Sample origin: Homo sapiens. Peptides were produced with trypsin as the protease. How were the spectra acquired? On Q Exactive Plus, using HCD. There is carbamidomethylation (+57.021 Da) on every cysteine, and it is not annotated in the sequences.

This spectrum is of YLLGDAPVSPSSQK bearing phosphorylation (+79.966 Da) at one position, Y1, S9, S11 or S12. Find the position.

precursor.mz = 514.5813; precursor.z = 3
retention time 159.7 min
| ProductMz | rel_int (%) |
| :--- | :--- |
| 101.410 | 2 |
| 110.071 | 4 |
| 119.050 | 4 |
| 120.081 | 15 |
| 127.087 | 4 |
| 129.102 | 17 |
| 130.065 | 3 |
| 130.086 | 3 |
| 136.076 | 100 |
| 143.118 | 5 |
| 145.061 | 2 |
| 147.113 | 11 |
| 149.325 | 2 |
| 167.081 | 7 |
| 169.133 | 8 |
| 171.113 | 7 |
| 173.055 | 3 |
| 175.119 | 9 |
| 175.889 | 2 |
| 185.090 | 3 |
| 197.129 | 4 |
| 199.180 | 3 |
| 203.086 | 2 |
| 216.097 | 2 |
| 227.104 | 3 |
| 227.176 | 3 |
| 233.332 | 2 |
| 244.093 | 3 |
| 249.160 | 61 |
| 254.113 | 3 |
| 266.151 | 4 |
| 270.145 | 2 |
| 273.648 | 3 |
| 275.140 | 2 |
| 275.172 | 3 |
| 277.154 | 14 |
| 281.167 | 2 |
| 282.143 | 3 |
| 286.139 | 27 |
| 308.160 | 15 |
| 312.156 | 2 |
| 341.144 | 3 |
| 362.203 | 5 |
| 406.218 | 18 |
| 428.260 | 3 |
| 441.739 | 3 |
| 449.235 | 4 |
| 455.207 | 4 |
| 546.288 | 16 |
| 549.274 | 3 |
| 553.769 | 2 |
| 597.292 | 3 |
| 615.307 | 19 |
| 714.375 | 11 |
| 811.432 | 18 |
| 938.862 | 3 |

Localization to S9 is in line with y5(2+) at 273.648, y4 at 449.235 and y5 at 546.288; localization to S11 is not. Putting the modification on S9 matches y3 at 362.203, y4 at 449.235 and y5 at 546.288; putting it on S12 does not. A modification at S9 accounts for b2 at 277.154 and y8(2+) at 455.207, whereas one at Y1 does not. The modification is placed on S9, which gives YLLGDAPVS[Phospho]PSSQK.

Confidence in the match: 0.99
Peak assignments:
129.10: y1-18
130.09: y1-17
136.08: Imm-Y
143.12: int. LG-28
145.06: int. GD-28
147.11: y1
167.08: int. PS-18
169.13: int. PV-28
171.11: int. LG
173.06: int. GD
185.09: int. PS
197.13: int. PV
199.18: int. LL-28
216.10: int. SQ
227.18: int. LL
244.09: int. GDA
249.16: a2
273.65: y5(2+)
275.17: y2
277.15: b2
286.14: int. LGD
308.16: y6-98(2+)
341.14: int. GDAP
362.20: y3
406.22: y8-98(2+)
441.74: y9-98(2+)
449.24: y4
455.21: y8(2+)
546.29: y5
615.31: b6-18
714.38: y7-98
811.43: b8-18